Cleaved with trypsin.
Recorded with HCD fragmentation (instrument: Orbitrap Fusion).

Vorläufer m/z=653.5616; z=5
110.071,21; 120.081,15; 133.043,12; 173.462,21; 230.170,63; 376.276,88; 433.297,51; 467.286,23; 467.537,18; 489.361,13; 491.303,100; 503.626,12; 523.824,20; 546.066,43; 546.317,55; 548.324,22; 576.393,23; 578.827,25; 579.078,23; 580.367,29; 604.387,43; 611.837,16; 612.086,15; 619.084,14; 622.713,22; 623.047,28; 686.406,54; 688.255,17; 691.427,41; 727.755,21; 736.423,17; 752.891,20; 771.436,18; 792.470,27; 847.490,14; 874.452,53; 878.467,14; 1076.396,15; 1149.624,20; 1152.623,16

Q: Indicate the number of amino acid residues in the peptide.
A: Its length is 19 residues.

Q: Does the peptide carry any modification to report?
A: Yes. Present: a TMT 6/10/11-plex tag on the N-terminus, a TMT 6/10/11-plex tag on K2, a TMT 6/10/11-plex tag on K10, carbamidomethylation on C14 and a TMT 6/10/11-plex tag on K19.

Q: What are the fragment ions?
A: {"y2": 491.303, "y1": 376.276, "whole tag": 230.170, "b8²⁺": 686.406, "y3": 604.387, "y4": 691.427, "b6²⁺": 580.367, "b10³⁺ iso1": 623.047, "y5": 792.470, "b10³⁺": 622.713, "b12³⁺": 727.755, "imm H": 110.071, "b5²⁺": 523.824, "b13³⁺": 771.436, "imm F": 120.081, "y10²⁺": 878.467, "b9³⁺": 503.626, "imm C(cam)": 133.043}

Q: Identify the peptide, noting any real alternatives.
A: [TMT6plex]-FK[TMT6plex]PQSLPDHK[TMT6plex]WEMC[Carbamidomethyl]TSIDK[TMT6plex] - 0.99

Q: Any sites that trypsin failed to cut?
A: Yes; the enzyme missed 1, after K10.

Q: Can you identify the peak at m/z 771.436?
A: That peak, m/z 771.436, is b13³⁺: the first 13 residues (FKPQSLPDHKWEM), charge 3+.